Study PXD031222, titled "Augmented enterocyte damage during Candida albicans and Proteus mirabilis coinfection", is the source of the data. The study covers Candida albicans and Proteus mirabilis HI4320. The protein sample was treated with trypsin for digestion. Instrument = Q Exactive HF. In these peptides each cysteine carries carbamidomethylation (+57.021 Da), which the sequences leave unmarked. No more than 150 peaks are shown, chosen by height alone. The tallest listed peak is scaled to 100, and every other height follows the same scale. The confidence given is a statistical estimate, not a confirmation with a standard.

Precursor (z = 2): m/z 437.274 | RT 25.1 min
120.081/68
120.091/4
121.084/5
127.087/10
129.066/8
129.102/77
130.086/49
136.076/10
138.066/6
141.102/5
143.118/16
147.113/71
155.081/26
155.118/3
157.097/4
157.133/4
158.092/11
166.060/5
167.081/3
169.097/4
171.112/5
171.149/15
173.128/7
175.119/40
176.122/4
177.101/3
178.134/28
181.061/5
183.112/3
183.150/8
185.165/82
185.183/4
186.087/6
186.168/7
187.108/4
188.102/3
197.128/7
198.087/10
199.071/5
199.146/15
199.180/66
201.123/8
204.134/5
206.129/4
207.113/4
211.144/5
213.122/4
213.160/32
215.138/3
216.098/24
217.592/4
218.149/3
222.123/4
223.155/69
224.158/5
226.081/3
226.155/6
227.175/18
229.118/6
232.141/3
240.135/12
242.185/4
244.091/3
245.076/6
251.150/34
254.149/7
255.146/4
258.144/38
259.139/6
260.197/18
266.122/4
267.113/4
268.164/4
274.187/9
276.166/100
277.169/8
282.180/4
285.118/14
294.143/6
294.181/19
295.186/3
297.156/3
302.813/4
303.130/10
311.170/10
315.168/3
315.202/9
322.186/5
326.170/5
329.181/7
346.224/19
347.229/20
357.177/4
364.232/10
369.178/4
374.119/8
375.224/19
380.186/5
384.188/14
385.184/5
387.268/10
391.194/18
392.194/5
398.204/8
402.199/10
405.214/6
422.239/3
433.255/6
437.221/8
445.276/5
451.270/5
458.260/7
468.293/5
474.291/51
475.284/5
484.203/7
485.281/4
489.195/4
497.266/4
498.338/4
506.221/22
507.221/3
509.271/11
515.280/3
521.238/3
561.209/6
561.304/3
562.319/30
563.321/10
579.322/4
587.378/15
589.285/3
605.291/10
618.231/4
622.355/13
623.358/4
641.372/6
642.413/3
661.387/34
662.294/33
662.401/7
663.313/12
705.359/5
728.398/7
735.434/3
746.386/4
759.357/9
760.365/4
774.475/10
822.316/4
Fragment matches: 129.102 y1-H2O; 130.086 y1-NH3; 147.113 y1; 185.165 a2; 186.168 a2 M+1; 213.160 b2; 242.185 y2-H2O; 260.197 y2; 285.118 internal-SQS-H2O; 297.156 internal-VSQ-H2O; 303.130 internal-SQS; 311.170 internal-QSI-H2O; 315.168 internal-VSQ; 329.181 internal-QSI; 347.229 y3; 402.199 internal-VSQS; 458.260 y4-NH3; 475.284 y4; 562.319 y5; 563.321 y5 M+1; 661.387 y6; 774.475 y7
Sequence: VLVSQSIK - high, 99%
Modified residues: none; Molecular formula: C39H72N10O12; Bonds covered: 7 of 7; Organism: Proteus mirabilis